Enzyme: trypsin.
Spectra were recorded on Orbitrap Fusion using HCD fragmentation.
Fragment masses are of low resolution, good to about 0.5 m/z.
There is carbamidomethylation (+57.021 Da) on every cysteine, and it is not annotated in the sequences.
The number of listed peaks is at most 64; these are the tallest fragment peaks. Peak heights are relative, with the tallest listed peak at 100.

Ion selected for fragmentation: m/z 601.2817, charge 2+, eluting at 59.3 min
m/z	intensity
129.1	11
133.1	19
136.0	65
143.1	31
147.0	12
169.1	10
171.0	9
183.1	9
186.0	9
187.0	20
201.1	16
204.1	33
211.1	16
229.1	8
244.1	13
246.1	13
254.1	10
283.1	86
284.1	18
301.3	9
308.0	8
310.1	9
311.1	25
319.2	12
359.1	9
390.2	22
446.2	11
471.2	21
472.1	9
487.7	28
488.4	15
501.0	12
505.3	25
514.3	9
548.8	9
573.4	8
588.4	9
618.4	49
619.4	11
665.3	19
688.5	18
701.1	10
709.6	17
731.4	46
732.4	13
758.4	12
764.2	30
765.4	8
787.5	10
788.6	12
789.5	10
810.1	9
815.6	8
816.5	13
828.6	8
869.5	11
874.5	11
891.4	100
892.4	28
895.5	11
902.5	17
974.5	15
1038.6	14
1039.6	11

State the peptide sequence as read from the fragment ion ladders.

The precursor at m/z 601.2817, charge 2+, has a neutral mass of 1200.549 Da.

y ladder as read from the C-terminus, with water plus a proton (19.018) as the base:
y1 147.0: +128.0 = K/Q
y2 204.1: +57.1 = G
y3 319.2: +115.1 = D
y4 390.2: +71.0 = A
y5 505.3: +115.1 = D
y6 618.4: +113.1 = L/I
y7 731.4: +113.0 = L/I
y8 891.4: +160.0 = C(+57.02)
y9 1038.6: +147.2 = F
Remaining mass between the last y ion and MH+: 163.0 = Y

b-ion ladder, read starting at the N-terminus, from a single proton (1.007):
b2 311.1: +310.1 = a mass that would fit F + Y, or M(+15.99) + Y
b3 471.2: +160.1 = C(+57.02)

The spectrum is assigned to YFCLLDADGK, calculated mass 1200.549 Da. The masses do not tell L from I or K from Q, so that choice is not read from the ladders.

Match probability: 0.99
Fragment annotation: 891.4 [y8], 283.1 [a2], 618.4 [y6], 731.4 [y7], 204.1 [y2], 892.4 [y8 M+1], 311.1 [b2], 505.3 [y5], 390.2 [y4], 471.2 [b3], 1038.6 [y9], 732.4 [y7 M+1], 319.2 [y3], 147.0 [y1], 446.2 [y8 2+], 1039.6 [y9 M+1], 874.5 [y8-NH3], 619.4 [y6 M+1], 129.1 [y1-H2O]